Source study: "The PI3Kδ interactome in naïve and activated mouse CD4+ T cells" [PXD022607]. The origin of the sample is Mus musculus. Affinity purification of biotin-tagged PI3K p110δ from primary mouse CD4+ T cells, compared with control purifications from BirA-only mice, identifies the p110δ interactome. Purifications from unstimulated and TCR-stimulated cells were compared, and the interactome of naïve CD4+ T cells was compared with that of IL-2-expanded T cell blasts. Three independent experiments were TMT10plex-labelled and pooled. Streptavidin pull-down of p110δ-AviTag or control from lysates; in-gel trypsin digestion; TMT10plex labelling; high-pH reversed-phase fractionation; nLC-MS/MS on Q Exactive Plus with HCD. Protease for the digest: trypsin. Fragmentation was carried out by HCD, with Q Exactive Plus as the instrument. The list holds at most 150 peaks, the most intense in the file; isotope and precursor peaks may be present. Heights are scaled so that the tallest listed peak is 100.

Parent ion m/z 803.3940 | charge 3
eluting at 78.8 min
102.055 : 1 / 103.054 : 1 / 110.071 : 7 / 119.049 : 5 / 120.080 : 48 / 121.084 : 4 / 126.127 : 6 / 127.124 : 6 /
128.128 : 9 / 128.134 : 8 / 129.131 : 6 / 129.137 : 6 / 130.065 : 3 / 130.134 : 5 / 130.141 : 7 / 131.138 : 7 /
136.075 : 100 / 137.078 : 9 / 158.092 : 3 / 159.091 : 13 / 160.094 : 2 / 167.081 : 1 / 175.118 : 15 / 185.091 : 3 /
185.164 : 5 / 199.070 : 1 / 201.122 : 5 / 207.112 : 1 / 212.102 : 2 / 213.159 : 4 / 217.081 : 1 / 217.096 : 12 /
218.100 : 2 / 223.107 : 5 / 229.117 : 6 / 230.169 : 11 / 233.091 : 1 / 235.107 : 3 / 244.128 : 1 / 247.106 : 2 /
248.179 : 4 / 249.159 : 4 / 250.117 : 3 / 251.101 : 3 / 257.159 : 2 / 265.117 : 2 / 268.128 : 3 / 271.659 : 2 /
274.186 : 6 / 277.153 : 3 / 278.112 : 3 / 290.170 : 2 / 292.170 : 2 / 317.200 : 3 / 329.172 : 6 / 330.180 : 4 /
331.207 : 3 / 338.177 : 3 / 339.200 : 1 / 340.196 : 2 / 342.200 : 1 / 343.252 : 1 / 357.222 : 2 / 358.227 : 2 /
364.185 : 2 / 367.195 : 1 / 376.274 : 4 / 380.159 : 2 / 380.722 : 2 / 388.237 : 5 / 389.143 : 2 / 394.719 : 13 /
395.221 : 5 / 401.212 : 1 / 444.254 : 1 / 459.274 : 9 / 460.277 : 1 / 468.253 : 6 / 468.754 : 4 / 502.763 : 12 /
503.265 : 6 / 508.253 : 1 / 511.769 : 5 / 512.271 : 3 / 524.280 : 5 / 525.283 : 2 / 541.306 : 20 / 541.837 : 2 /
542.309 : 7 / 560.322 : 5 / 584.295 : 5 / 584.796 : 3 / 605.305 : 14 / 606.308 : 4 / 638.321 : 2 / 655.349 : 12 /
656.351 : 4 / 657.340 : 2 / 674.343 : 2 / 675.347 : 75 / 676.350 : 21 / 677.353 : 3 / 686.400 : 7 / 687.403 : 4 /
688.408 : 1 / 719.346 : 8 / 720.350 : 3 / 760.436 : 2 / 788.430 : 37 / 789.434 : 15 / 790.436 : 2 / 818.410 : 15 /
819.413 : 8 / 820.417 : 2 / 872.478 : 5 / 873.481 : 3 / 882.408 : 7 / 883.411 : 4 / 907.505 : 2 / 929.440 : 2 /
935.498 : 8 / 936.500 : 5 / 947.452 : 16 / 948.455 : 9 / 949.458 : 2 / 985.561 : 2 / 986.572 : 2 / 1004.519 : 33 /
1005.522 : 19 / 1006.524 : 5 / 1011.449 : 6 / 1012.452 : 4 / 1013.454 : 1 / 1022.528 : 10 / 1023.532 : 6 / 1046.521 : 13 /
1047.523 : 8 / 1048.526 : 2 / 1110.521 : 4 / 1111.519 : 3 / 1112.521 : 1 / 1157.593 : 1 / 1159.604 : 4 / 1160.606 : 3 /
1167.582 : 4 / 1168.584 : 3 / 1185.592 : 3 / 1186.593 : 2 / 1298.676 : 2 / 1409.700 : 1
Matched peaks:
- y1 +R, 175.118
- y2 +V, 274.186
- y4 +SM(ox), 508.253
- y5 +P, 605.305
- y6 +N, 719.346
- y7 +Y, 882.408
- y8 +E, 1011.449
- y9 +V, 1110.521
- b1 +(tmt)-S, 317.200
- b2 +A, 388.237
- b3 +A, 459.274
- b4 +T, 560.322
- b5 +D, 675.347
- b6 +I, 788.430
- b7 +F, 935.498
- b8 +S, 1022.528
- b9 +Y, 1185.592
- b10 +L, 1298.676
- y1-NH3, 158.092
- y2-NH3, 257.159
- y3-CH4SO, 357.222
- y4-CH4SO, 444.254
- y5-CH4SO, 541.306
- y6-CH4SO, 655.349
- y7-CH4SO, 818.410
- y8-CH4SO, 947.452
- y9-CH4SO, 1046.521
- y10-CH4SO, 1159.604
- y12-CH4SO, 1409.700
- b5-H2O, 657.340
- b8-H2O, 1004.519
- b9-H2O, 1167.582
- a6, 760.436
- a7, 907.505
- a9, 1157.593
- int(PS-H2O), 167.081
- int(PS), 185.091
- int(LV-CO), 185.164
- int(TD-H2O), 199.070
- int(DI-CO), 201.122
- int(FS-CO), 207.112
- int(NP), 212.102
- int(LV), 213.159
- int(TD), 217.081
- int(FS-H2O), 217.096
- int(SY-CO), 223.107
- int(DI), 229.117
- int(SY-H2O), 233.091
- int(FS), 235.107
- int(AAT), 244.128
- int(YL-CO), 249.159
- int(YN-CO), 250.117
- int(SY), 251.101
- int(YL), 277.153
- int(YN), 278.112
- int(LVE), 342.200
- int(SYL), 364.185
- immonium E, 102.055
- immonium F, 120.080
- immonium Y, 136.075
- tag ion, 230.169
- tag reporter, 126.127
- tag reporter, 127.124
- tag reporter, 128.128
- tag reporter, 128.134
- tag reporter, 129.131
- tag reporter, 129.137
- tag reporter, 130.134
- tag reporter, 130.141
- tag reporter, 131.138
- immonium F isotope, 121.084
- immonium Y isotope, 137.078
- int(FS-H2O) isotope, 218.100
- b3 isotope, 460.277
- y5-CH4SO isotope, 542.309
- y5 isotope, 606.308
- y6-CH4SO isotope, 656.351
- b5 isotope, 676.350
- b5 2nd isotope, 677.353
- y6 isotope, 720.350
- b6 isotope, 789.434
- b6 2nd isotope, 790.436
- y7-CH4SO isotope, 819.413
- y7-CH4SO 2nd isotope, 820.417
- y7 isotope, 883.411
- b7 isotope, 936.500
- y8-CH4SO isotope, 948.455
- y8-CH4SO 2nd isotope, 949.458
- b8-H2O isotope, 1005.522
- b8-H2O 2nd isotope, 1006.524
- y8 isotope, 1012.452
- y8 2nd isotope, 1013.454
- b8 isotope, 1023.532
- y9-CH4SO isotope, 1047.523
- y9-CH4SO 2nd isotope, 1048.526
- y9 isotope, 1111.519
- y9 2nd isotope, 1112.521
- y10-CH4SO isotope, 1160.606
- b9-H2O isotope, 1168.584
- b9 isotope, 1186.593
Best match: (tmt)-SAATDIFSYLVEYNPSM(ox)VR
Probability correct: 90%
Modified residues: a TMT 6/10/11-plex tag on the N-terminus and oxidation on M17
Chemical formula: C105[13C]4H167N24[15N]O34S
Precursor error: -13.7 ppm
Cleavages seen: 17 of 18
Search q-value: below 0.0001
Precursor neutral mass: 2407.160 Da
Residues the ladder does not order: S16-M17